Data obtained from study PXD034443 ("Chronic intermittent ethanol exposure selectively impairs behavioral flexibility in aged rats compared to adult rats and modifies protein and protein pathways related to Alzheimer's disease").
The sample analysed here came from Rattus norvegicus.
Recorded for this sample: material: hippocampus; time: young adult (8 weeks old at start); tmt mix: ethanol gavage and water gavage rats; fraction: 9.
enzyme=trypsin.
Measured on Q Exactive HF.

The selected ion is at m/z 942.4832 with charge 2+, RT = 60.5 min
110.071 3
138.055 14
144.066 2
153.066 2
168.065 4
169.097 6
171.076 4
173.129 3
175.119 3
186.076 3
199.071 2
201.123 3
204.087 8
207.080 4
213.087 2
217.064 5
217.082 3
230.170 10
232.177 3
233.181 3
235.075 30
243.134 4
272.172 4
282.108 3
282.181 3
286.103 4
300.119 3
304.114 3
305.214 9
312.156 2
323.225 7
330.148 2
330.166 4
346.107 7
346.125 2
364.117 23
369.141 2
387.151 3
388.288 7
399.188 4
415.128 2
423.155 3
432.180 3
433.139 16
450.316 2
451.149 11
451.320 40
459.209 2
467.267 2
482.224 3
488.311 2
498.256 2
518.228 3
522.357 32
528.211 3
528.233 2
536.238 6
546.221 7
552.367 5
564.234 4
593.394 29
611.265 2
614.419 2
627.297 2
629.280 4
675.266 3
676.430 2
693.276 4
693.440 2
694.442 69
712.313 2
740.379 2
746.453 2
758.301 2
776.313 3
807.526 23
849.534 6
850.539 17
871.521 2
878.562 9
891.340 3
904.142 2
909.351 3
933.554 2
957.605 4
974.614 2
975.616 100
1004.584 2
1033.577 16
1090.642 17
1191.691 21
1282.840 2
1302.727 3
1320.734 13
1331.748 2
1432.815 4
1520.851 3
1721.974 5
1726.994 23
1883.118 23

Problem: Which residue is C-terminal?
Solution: Lysine [K].

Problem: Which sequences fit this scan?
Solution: M[Oxidation]SESLETDPAITAAK[TMTpro]
Estimated confidence: 99%

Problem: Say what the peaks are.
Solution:
975.62: y7
694.44: y4
451.32: y1
522.36: y2
235.08: b2
593.39: y3
364.12: b3
807.53: y5
1191.69: y9
1090.64: y8
433.14: b4-H2O
1320.73: y10
451.15: b4
878.56: y6
305.21: intact tag
546.22: b5-H2O
346.11: b3-H2O
536.24: a5
169.10: internal-PA
217.06: b2-H2O
243.13: internal-LE
957.61: y7-H2O
564.23: b5
693.28: b6
629.28: b6-CH4SO
171.08: b2-CH4SO
330.17: internal-ESL
286.10: internal-SES-H2O
207.08: a2
304.11: internal-SES
675.27: b6-H2O
1520.85: y12
300.12: b3-CH4SO
909.35: b8
891.34: b8-H2O
387.15: b4-CH4SO
282.18: internal-PAI
217.08: internal-SE
201.12: internal-SL
423.16: a4
776.31: b7-H2O
1302.73: y10-H2O
173.13: internal-SL-CO
213.09: internal-DP
312.16: internal-ESL-H2O
488.31: y7(2+)
199.07: internal-SE-H2O
459.21: internal-ESLE
346.13: internal-ETD
676.43: y4-H2O

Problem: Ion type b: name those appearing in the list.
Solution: b2, b3, b4, b5, b6 and b8.

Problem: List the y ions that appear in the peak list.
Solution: y1, y2, y3, y4, y5, y6, y7, y8, y9, y10 and y12.

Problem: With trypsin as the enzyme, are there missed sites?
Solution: None present.